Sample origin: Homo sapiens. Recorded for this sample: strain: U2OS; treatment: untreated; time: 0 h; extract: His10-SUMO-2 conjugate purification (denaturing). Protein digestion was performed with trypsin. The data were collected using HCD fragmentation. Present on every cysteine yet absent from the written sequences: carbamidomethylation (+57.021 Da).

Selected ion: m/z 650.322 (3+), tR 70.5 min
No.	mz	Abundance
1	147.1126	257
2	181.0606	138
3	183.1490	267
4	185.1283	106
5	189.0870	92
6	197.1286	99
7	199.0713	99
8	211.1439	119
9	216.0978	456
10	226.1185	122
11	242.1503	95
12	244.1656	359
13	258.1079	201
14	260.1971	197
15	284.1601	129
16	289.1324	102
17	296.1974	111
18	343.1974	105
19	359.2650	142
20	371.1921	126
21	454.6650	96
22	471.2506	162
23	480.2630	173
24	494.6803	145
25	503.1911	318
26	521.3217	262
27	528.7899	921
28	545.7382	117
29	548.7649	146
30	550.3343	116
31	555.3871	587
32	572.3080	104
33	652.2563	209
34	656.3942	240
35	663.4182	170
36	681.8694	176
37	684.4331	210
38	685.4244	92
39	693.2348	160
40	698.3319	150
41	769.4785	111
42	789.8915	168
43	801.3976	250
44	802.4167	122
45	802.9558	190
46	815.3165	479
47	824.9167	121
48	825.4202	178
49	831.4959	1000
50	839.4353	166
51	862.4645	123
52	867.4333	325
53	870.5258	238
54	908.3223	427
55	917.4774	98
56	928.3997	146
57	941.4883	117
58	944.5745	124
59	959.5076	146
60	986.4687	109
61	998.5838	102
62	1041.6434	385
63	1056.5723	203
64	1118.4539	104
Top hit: SQDCCKEPIFEPVVLK (99%)
PTMs: only the fixed ones | Calculated mass: 1947.9434 Da | Bonds covered: 9 of 15 | Taxon: Homo sapiens | Precursor neutral mass: 1947.944 Da | Residues the ladder does not order: S1-Q2, D3-E7, P12-V13
Peak labels:
ion	m/z
y1	147.11
int(PI-CO)	183.15
int(PV)	197.13
b2-NH3	199.07
int(PI)	211.14
b2	216.10
y2	260.20
int(CK)	289.13
int(PVV)	296.20
y3	359.27
b7++	454.67
b8-NH3++	494.68
b8++	503.19
y9++	521.32
y5	555.39
y6	684.43
y7	831.50
y14++	867.43
b7	908.32
y8	944.57
b9	1118.45